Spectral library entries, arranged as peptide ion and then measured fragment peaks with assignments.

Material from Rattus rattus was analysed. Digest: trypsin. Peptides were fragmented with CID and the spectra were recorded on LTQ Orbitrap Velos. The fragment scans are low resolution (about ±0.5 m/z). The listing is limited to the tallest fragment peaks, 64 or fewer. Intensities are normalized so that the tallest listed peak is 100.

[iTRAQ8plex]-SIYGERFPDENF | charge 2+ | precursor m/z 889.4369
685.60 (100.0) b9++ / 1473.70 (69.6) / 807.32 (63.6) b11++ / 1474.68 (57.4) / 1273.56 (36.1) y10
1110.56 (34.2) y9 / 750.14 (29.8) b10++ / 816.17 (26.4) / 1274.59 (24.6) y10 M+1 / 924.51 (22.8) y7
857.74 (21.6) / 1065.59 (20.7) / 808.08 (20.4) / 374.33 (19.6) / 1386.65 (18.9) y11
854.51 (18.7) b5 / 668.47 (17.6) b3 / 505.42 (16.3) b2 / 1387.64 (15.6) y11 M+1 / 392.33 (15.0) b1
1111.52 (14.8) y9 M+1 / 1157.65 (13.4) b7 / 621.24 (11.6) y5 / 477.34 (11.5) a2 / 1010.66 (11.3) b6
1559.74 (10.7) / 676.50 (10.4) / 789.61 (9.7) / 487.36 (9.6) b2-H2O / 1140.68 (9.3) b7-NH3
798.38 (8.9) / 1066.55 (8.6) / 1456.71 (8.4) / 1129.74 (8.2) a7 / 768.46 (8.2) y6
925.52 (8.0) y7 M+1 / 760.57 (7.9) / 677.19 (7.5) / 1455.68 (7.2) / 1631.78 (7.1)
1633.72 (7.1) / 640.46 (7.0) a3 / 1158.65 (7.0) b7 M+1 / 855.55 (7.0) b5 M+1 / 736.05 (6.9)
1632.77 (6.8) / 1309.59 (6.6) / 1634.74 (6.2) / 1369.69 (6.2) / 1141.70 (6.1) b7-NH3 M+1
993.59 (5.9) b6-NH3 / 1560.67 (5.9) / 836.64 (5.9) b5-H2O / 702.41 (5.8) / 835.92 (5.7)
1053.53 (5.7) y8 / 853.46 (5.6) / 1473.07 (5.6) / 1635.73 (5.5) / 725.48 (5.4) b4
865.52 (5.2) / 856.77 (5.0) / 1637.74 (5.0) / 1011.59 (4.9) b6 M+1
Match confidence: 0.99

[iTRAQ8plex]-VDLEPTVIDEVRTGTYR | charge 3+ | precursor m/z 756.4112
875.33 (100.0) y15++ / 982.82 (75.7) / 932.83 (64.0) y16++ / 982.00 (50.1) / 519.37 (42.5) b2
491.50 (29.7) y8++ / 876.12 (25.7) / 933.68 (23.9) / 1025.32 (21.7) / 404.40 (18.2) b1
427.03 (16.6) y7++ / 761.56 (15.4) b4 / 754.34 (14.8) y13++ / 597.37 (14.2) y5 / 923.90 (13.1)
632.47 (12.5) b3 / 1053.50 (11.1) / 520.38 (9.8) b2 M+1 / 1055.35 (8.9) / 1063.94 (8.6)
1079.67 (8.3) / 1054.38 (8.2) / 762.65 (8.1) b4 M+1 / 1062.88 (8.1) / 451.41 (7.9)
1061.96 (7.8) / 853.70 (7.2) / 852.71 (7.1) / 924.69 (7.1) / 655.25 (7.0)
1023.91 (7.0) / 835.68 (6.8) / 818.76 (6.8) / 809.71 (6.4) / 692.55 (6.4)
1286.76 (6.2) b9 / 1058.71 (6.1) b7 / 876.75 (5.9) / 496.28 (5.8) y4 / 866.21 (5.7)
959.73 (5.7) b6 / 482.51 (5.6) / 964.69 (5.6) / 598.45 (5.4) y5 M+1 / 376.44 (5.4) a1
844.55 (5.3) / 1192.69 (5.3) y10-NH3 / 693.48 (5.3) / 721.90 (5.1) / 564.59 (4.8)
983.83 (4.8) / 1026.11 (4.7) / 1052.43 (4.7) / 1064.82 (4.7) / 1036.59 (4.6)
783.65 (4.4) / 545.37 (4.4) / 1080.58 (4.4) / 1045.36 (4.3) / 405.40 (4.3) b1 M+1
973.80 (4.3) / 1287.74 (4.2) b9 M+1 / 1209.76 (4.2) y10 / 941.80 (4.1)
Match confidence: 0.99